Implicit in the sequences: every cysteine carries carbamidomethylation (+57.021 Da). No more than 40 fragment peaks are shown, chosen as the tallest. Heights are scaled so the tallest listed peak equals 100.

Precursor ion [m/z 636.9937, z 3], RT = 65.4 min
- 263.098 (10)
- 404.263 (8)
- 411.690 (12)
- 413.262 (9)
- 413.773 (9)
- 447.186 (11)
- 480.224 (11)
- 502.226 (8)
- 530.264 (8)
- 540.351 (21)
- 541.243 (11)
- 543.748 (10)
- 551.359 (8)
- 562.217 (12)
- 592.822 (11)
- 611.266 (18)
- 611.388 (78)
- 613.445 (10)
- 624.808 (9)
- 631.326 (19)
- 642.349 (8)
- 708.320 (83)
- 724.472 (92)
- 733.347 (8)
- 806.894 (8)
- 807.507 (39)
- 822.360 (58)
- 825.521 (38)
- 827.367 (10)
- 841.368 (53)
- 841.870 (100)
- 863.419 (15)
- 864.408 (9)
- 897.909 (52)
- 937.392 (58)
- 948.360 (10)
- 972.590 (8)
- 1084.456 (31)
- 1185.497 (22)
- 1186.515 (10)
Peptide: KQGLLALTFDNPADYDK [confident]
Modifications: none | Molecular formula: C86H133N21O28 | Precursor error: -1.9 ppm | Backbone bonds with an ion: 8 of 16 | Precursor neutral mass: 1907.959 Da
Identified fragments: 404.263 -> b8-H2O^2+, 411.690 -> y7^2+, 413.262 -> b8^2+, 447.186 -> internal PADY, 540.351 -> b5, 562.217 -> internal PADYD, 592.822 -> b11-NH3^2+, 611.266 -> y5, 611.388 -> b6, 631.326 -> parent-NH3^3+, 708.320 -> y6, 724.472 -> b7, 733.347 -> y13-NH3^2+, 807.507 -> b8-H2O, 822.360 -> y7, 825.521 -> b8, 937.392 -> y8, 972.590 -> b9, 1084.456 -> y9, 1185.497 -> y10

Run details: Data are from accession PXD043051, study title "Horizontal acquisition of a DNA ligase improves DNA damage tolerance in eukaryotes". Source organism: Adineta vaga. Experimental condition: material: whole animal soluble protein extract. The digestion used trypsin. Spectrometer: timsTOF Pro.